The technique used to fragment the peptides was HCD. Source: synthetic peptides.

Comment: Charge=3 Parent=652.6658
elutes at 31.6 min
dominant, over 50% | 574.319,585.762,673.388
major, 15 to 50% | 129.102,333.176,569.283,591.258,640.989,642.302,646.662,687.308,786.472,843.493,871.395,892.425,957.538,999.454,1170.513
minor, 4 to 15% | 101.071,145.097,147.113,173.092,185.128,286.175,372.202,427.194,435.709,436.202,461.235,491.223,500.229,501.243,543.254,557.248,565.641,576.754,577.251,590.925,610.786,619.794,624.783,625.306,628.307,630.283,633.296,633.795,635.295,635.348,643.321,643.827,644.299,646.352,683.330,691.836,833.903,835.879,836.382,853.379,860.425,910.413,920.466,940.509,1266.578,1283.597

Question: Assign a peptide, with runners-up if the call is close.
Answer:
1. KGWEEGPSQNGLVLQGEK [0.99]

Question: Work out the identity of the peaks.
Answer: y1 147.113; y3 333.176; y4 461.235; y5 574.319; y6 673.388; y7 786.472; y8 843.493; y9 957.538; y12++ 635.348; b3 372.202; b4 501.243; b5 630.283; b6 687.308; b8 871.395; b8++ 436.202; b9 999.454; b9++ 500.229; b10++ 557.248; b11 1170.513; b11++ 585.762; b12 1283.597; b12++ 642.302; b13++ 691.836; y1-H2O 129.102; y9-NH3 940.509; b8-H2O 853.379; b8-H2O++ 427.194; b9-H2O++ 491.223; b11-H2O++ 576.754; b11-NH3++ 577.251; b12-NH3 1266.578; b12-H2O++ 633.296; b12-NH3++ 633.795; b13-NH3++ 683.330; precursor-H2O+++ 646.662; immonium Q 101.071

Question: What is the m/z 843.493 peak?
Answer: m/z 843.493 represents y8, namely the last 8 residues (GLVLQGEK), charge 1+.

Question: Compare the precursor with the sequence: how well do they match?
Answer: Expected m/z 652.6656; deviation +0.4 ppm.

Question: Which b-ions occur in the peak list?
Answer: b3, b4, b5, b6, b8, b9, b10, b11, b12 and b13.